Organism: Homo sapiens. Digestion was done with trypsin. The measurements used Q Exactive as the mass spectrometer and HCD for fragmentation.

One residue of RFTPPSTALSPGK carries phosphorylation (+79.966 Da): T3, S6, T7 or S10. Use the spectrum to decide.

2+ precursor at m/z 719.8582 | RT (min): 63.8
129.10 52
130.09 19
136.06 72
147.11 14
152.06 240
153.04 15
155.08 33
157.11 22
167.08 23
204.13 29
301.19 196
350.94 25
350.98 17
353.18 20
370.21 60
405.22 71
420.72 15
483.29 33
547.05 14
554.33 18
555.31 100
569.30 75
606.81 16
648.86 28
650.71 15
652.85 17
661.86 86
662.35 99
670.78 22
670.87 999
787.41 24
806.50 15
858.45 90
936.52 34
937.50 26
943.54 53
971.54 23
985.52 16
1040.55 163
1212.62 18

Judged by b7 at 787.41, b8 at 858.45 and b9 at 971.54, the fit is to S10 and not to T7. A fit to b7 at 787.41, b8 at 858.45 and b9 at 971.54 is obtained with S10 and not with S6. b3 at 405.22, b7 at 787.41 and b8 at 858.45 can be matched with the modification on S10, but not with it on T3. The modification lies on S10, hence RFTPPSTALS[Phospho]PGK.

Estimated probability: 0.99
Fragment matches:
  670.87 p-H3PO4^2
  301.19 y3
  1040.55 b10-H3PO4
  858.45 b8
  569.30 b11-H3PO4^2
  405.22 b3
  370.21 y4-H3PO4
  943.54 a9
  129.10 y1-H2O
  936.52 y10-H3PO4
  483.29 y5-H3PO4
  155.08 int(PG)
  204.13 y2
  787.41 b7
  971.54 b9
  130.09 y1-NH3
  554.33 y6-H3PO4
  420.72 b8-H2O^2
  147.11 y1